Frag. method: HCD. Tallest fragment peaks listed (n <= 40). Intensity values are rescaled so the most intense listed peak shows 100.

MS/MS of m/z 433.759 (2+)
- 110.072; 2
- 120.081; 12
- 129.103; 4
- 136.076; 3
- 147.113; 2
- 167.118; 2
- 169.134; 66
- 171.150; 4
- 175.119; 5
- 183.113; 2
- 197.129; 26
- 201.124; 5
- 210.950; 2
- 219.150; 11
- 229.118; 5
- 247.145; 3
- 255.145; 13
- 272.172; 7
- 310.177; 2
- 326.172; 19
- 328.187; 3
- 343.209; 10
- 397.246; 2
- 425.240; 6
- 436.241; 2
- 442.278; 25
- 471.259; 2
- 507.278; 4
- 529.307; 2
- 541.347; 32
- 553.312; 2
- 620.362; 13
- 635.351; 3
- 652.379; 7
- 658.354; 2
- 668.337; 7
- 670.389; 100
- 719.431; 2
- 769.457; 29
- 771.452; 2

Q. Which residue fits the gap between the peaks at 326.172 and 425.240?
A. The peaks are 99.068 apart, matching valine (V) with residue mass 99.068.

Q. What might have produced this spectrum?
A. PVEVVAPR
Probability: 99%

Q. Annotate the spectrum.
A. 169.134 is a2; 175.119 is y1; 197.129 is b2; 201.124 is internal VE-CO; 229.118 is internal VE; 255.145 is y2-NH3; 272.172 is y2; 310.177 is internal VEV-H2O; 326.172 is b3; 328.187 is internal VEV; 343.209 is y3; 397.246 is a4; 425.240 is b4; 442.278 is y4; 541.347 is y5; 652.379 is y6-H2O; 670.389 is y6; 769.457 is y7